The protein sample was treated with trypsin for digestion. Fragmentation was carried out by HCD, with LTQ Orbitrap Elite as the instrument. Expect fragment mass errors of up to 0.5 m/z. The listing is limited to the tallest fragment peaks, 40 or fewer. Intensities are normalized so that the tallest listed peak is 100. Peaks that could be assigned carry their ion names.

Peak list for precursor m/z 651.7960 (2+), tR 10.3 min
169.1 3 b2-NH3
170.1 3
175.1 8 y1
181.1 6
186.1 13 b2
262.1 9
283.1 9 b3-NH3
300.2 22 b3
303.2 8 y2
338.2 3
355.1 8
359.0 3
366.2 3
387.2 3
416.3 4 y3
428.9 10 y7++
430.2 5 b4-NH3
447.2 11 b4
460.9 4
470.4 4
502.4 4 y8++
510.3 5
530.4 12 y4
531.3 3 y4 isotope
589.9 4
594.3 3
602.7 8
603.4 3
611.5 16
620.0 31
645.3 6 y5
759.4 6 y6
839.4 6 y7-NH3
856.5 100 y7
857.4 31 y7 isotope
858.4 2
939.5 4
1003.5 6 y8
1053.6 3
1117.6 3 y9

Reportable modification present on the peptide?
Yes - oxidation on M4.

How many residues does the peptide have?
Its length is 11 residues.

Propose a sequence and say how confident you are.
ANNM[Oxidation]PNDNIQR, high

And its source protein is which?
Probable transcriptional regulatory protein Ccel_0181 (Ccel_0181, B8I4L5, Ruminiclostridium cellulolyticum), residues 58 to 68.

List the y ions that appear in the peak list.
y1, y2, y3, y4, y5, y6, y7, y8 and y9.

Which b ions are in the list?
b2, b3 and b4.